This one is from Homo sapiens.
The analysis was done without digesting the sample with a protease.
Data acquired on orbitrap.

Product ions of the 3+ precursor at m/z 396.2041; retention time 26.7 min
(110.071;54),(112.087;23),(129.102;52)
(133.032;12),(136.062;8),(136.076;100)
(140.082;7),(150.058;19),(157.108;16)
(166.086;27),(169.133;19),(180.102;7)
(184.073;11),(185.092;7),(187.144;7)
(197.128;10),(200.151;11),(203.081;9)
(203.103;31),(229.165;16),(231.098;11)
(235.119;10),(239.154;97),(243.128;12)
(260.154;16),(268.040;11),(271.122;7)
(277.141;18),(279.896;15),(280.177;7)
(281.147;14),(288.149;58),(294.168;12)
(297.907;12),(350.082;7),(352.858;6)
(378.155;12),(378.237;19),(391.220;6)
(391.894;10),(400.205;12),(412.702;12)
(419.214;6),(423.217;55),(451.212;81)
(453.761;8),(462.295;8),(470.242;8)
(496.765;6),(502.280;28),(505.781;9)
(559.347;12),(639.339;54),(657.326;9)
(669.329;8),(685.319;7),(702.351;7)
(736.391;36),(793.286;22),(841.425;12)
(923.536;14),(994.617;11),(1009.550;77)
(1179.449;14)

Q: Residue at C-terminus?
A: The residue is methionine (M).

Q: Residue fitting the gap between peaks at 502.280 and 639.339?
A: The peaks are 137.059 apart, matching histidine (H) with residue mass 137.059.

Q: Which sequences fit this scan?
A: {"RMYPHRPVM": "99%"}

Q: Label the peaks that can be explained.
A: {"immonium H": 110.071, "immonium R-NH3": 112.087, "immonium Y": 136.076, "y1": 150.058, "PV-CO internal": 169.133, "PV internal": 197.128, "PH internal": 235.119, "y4-NH3^2": 243.128, "a2": 260.154, "b2-NH3": 271.122, "b2": 288.149, "HR internal": 294.168, "PHR internal": 391.220, "b6-NH3^2": 412.702, "a3": 423.217, "b3": 451.212, "y4": 502.280, "y5": 639.339, "a5": 657.326, "b5": 685.319, "y6": 736.391, "b6": 841.425}

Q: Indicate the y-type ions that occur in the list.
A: y1, y4, y5 and y6.